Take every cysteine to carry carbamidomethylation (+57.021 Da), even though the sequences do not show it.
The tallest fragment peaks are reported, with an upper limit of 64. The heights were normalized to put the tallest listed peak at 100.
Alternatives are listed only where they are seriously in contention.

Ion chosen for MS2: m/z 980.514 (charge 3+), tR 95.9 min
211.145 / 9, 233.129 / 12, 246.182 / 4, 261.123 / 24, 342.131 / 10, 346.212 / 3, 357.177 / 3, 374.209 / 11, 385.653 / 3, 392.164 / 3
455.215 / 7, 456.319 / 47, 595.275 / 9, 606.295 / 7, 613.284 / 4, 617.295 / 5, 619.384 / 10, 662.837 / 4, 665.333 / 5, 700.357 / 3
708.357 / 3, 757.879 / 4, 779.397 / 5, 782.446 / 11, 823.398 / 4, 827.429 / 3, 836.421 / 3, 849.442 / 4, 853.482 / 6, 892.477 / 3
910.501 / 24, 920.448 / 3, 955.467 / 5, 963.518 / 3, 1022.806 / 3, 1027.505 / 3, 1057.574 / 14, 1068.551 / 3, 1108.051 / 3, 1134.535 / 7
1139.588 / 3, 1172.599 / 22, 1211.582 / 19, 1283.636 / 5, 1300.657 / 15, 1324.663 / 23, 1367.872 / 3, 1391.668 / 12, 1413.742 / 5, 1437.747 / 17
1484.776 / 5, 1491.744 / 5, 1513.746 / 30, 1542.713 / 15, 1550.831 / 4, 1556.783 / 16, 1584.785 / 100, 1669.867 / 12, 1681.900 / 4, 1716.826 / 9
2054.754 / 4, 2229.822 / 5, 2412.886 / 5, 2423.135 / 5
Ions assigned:
246.182 → y2
456.319 → y4
619.384 → y5
782.446 → y6
853.482 → y7
910.501 → y8
1057.574 → y9
1172.599 → y10
1300.657 → y11
1413.742 → y12
1484.776 → y13
613.284 → b6
955.467 → b9
1068.551 → b10
1139.588 → b11
1283.636 → b13
595.275 → b6-H2O
708.357 → b7-H2O
836.421 → b8-H2O
342.131 → int. PDE
357.177 → int. LQD
374.209 → int. YPL
455.215 → int. PDEI
Interpretation: GTPDEILQTLASGTAALQDFGAYYPLVK, 90%
Molecular formula: C134H207N31O43; Matched intensity: 36%; Cleavages seen: 16 of 27; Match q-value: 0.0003; Stretches of unproven order: G1-I6, L7-T9, S12-G13, T14-A15, P25-L26, V27-K28

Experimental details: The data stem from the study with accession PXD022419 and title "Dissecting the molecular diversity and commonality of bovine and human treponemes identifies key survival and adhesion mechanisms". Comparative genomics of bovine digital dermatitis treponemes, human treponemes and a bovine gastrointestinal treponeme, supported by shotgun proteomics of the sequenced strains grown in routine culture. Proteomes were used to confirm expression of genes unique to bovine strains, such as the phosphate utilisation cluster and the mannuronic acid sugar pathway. Conditions of this sample: organism: Treponema phagedenis; material: cell pellet. The digestion used trypsin. The peptides were measured on Q Exactive.